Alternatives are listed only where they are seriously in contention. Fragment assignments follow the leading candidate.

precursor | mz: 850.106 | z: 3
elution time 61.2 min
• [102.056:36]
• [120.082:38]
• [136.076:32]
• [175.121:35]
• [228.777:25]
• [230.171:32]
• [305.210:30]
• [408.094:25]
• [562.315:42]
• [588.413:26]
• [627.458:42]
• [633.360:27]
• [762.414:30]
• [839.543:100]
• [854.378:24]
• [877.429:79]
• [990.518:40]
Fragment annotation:
175.121	y1 +R
627.458	y5
839.543	y7 +PD
562.315	b3 +[+304.2071]-GEA
633.360	b4 +A
877.429	b6 +ED
990.518	b7 +L
102.056	immonium E
Assignment: [+304.2071]-GEAAEDLC[+57.0215]EMALDPDLLLLR (confidence 0.90)
Chemical formula: C103[13C]7H183N25[15N]2O37S2 | Bond coverage: 7 of 19 | Observed mass: 2547.296 Da

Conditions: The biological material was derived from Mus musculus. Sample conditions: material: medial prefrontal cortex. Protein cleavage by trypsin. Acquisition was done on Orbitrap Fusion Lumos.